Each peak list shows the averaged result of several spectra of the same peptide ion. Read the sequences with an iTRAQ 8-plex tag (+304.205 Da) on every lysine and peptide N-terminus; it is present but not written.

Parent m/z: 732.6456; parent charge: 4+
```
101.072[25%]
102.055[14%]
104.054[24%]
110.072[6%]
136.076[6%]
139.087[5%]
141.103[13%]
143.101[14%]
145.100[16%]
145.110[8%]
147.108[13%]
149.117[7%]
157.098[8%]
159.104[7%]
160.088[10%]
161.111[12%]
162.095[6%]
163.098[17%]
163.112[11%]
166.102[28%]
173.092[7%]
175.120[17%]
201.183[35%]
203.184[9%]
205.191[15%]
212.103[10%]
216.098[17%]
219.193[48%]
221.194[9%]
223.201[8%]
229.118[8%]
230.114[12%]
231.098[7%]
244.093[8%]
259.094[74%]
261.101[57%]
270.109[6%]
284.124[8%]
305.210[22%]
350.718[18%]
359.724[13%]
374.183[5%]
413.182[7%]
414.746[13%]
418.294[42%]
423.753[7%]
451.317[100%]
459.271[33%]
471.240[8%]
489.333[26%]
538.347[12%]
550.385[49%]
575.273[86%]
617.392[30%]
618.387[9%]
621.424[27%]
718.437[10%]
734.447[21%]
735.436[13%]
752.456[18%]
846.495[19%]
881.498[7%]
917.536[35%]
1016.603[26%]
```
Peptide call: LAQTQAVSQQDLDTAATEMAVK
Assignment confidence: confident
Mods: only the fixed ones; Elemental formula: C110[13C]14H211N33[15N]2O43S; Calculated mass: 2926.5531 Da; Order not fixed by the main ion series: S8-T17
Labelled peaks:
```
101.072[25%] (Imm-Q)
102.055[14%] (Imm-E)
104.054[24%] (Imm-M)
110.072[6%] (?)
136.076[6%] (?)
139.087[5%] (?)
141.103[13%] (?)
143.101[14%] (?)
145.100[16%] (?)
145.110[8%] (?)
147.108[13%] (?)
149.117[7%] (?)
157.098[8%] (?)
159.104[7%] (?)
160.088[10%] (?)
161.111[12%] (?)
162.095[6%] (?)
163.098[17%] (?)
163.112[11%] (?)
166.102[28%] (?)
173.092[7%] (?)
175.120[17%] (?)
201.183[35%] (?)
203.184[9%] (?)
205.191[15%] (?)
212.103[10%] (?)
216.098[17%] (?)
219.193[48%] (?)
221.194[9%] (?)
223.201[8%] (?)
229.118[8%] (?)
230.114[12%] (?)
231.098[7%] (?)
244.093[8%] (?)
259.094[74%] (?)
261.101[57%] (?)
270.109[6%] (?)
284.124[8%] (?)
305.210[22%] (tag ion)
350.718[18%] (?)
359.724[13%] (?)
374.183[5%] (?)
413.182[7%] (?)
414.746[13%] (?)
418.294[42%] (b_1)
423.753[7%] (?)
451.317[100%] (y_1)
459.271[33%] (?)
471.240[8%] (?)
489.333[26%] (b_2)
538.347[12%] (?)
550.385[49%] (y_2)
575.273[86%] (?)
617.392[30%] (b_3)
618.387[9%] (b_3 13C)
621.424[27%] (y_3)
718.437[10%] (b_4)
734.447[21%] (y_4-H2O)
735.436[13%] (y_4-NH3)
752.456[18%] (y_4)
846.495[19%] (b_5)
881.498[7%] (y_5)
917.536[35%] (b_6)
1016.603[26%] (b_7)
```

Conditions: Sample from Escherichia coli. Spectra were acquired by HCD fragmentation.